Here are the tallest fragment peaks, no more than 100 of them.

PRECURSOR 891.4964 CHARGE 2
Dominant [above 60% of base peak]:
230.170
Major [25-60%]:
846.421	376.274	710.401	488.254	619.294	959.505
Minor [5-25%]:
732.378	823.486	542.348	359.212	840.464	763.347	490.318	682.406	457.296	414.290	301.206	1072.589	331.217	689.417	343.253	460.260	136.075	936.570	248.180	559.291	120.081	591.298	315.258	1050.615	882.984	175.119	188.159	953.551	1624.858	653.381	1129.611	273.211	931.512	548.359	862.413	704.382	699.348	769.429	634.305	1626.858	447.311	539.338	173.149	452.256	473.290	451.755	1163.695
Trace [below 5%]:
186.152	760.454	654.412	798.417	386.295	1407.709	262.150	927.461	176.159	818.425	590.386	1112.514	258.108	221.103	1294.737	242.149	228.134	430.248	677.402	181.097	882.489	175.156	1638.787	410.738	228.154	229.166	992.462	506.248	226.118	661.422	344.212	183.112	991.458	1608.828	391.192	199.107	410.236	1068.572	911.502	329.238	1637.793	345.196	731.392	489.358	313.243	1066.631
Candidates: {"(+229.16)-EEMLNLLGYNK(+229.16)": 0.99}
Elemental formula: C74[13C]8H134N16[15N]2O23S; Calculated monoisotopic mass: 1780.9799 Da; Precursor mass error: -0.9 ppm; Intensity explained: 55%; Bond coverage: 10 of 10
What each peak is:
376.274,y1 +K(+229.16)
490.318,y2 +N
653.381,y3 +Y
710.401,y4 +G
823.486,y5 +L
936.570,y6 +L
1050.615,y7 +N
1163.695,y8 +L
1294.737,y9 +M
359.212,b1 +(+229.16)-E
488.254,b2 +E
619.294,b3 +M
732.378,b4 +L
846.421,b5 +N
959.505,b6 +L
1072.589,b7 +L
1129.611,b8 +G
473.290,y2-NH3
331.217,a1
460.260,a2
591.298,a3
704.382,a4
818.425,a5
931.512,a6
882.489,prec-H2O^2
882.984,prec-NH3^2
228.134,int(LN)
136.075,imm(Y)
230.170,cleaved tag

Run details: Sample from Drosophila melanogaster. The sample: run type: fraction series; strain: w1118; material: thorax (skeletal muscle), male; mixed conditions: age 1 week and 8 weeks; fraction: 3. Proteins were subjected to digestion with trypsin. These are HCD spectra acquired on Orbitrap Fusion.